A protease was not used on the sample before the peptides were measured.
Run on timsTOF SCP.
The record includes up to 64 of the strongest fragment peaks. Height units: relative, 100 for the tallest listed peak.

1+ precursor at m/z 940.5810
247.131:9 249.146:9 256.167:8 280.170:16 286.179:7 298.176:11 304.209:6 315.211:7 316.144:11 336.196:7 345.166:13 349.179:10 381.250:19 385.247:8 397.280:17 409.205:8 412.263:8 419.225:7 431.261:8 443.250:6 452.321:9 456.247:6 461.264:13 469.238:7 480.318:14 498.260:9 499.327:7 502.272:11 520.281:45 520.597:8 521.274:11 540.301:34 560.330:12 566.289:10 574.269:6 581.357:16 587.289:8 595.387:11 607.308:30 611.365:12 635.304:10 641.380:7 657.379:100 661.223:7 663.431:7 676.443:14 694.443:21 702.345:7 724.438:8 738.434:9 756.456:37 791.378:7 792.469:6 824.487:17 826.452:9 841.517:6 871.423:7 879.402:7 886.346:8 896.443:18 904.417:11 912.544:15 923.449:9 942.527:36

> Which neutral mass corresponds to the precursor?
939.574 Da, obtained as 1 × (m/z − 1.00728).

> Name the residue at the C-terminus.
Residue: valine (V).

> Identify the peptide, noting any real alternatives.
1. ALVPVTIEV (0.99)

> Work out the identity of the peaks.
ion	m/z
y2	247.13
internal-PVT-18	280.17
internal-PVT	298.18
b4	381.25
y4-18	443.25
a5	452.32
y4	461.26
b5	480.32
internal-PVTIE	540.30
y5	560.33
b6	581.36
y6	657.38
b7-18	676.44
b7	694.44
y7-18	738.43
y7	756.46

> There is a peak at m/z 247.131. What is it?
The peak at m/z 247.131 belongs to y2, i.e. the last 2 residues (EV), charge 1+.

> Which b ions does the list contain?
b4, b5, b6 and b7.

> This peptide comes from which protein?
Vigilin (HDLBP, Q00341), residues 969 to 977.

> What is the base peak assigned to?
The ion y6 gives the peak at m/z 657.379; it corresponds to the last 6 residues (PVTIEV), charge 1+.